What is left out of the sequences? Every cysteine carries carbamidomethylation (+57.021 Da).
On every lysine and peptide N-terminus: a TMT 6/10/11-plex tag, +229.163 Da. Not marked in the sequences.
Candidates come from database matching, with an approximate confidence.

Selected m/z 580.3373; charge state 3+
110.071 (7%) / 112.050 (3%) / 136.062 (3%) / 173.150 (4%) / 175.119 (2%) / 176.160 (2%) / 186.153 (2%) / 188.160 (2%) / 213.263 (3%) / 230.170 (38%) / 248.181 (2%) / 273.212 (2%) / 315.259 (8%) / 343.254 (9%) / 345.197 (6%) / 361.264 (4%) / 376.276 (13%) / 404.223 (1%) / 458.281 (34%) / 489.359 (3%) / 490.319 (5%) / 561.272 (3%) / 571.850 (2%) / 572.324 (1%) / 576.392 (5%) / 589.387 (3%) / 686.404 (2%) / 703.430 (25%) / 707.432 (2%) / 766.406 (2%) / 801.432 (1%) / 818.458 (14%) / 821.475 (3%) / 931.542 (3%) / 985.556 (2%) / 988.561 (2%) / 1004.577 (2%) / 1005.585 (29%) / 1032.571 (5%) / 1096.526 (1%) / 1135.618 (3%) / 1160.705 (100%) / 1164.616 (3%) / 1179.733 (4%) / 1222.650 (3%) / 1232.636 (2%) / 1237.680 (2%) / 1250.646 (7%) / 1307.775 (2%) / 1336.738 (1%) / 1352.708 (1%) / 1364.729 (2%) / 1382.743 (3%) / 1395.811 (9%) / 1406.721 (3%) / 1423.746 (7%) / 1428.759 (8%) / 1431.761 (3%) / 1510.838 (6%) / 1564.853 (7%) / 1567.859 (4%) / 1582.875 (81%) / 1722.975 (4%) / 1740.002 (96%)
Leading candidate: DSEKNMSIK, probability 0.99
Modified residues: only the fixed ones; Chemical formula: C66[13C]12H134N15[15N]3O23S; Theoretical neutral mass: 1737.9904 Da; Matched intensity: 15%; From protein: 26S proteasome regulatory subunit 8 (PSMC5, P62195); Residues: 394-402; Order not shown by the fragments: none
Peaks accounted for:
mz,ion
230.170,whole tag
376.276,y1+
1250.646,b7+
345.197,b1+
1032.571,b5+
576.392,y3+
561.272,b3+
1222.650,a7+
489.359,y2+
821.475,y5+
1004.577,a5+
707.432,y4+
1307.775,y7+
1232.636,b7-H2O+

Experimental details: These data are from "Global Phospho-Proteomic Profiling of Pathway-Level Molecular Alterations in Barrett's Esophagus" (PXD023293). The biological material was derived from Homo sapiens. Sample details: material: esophageal biopsy; multiplexed: Barrett's esophagus, paired adjacent normal and non-Barrett's control biopsies. The digestion used trypsin. Mass spectrometer used: Q Exactive HF-X. The software merged each recognised isotope cluster into one peak at charge 1.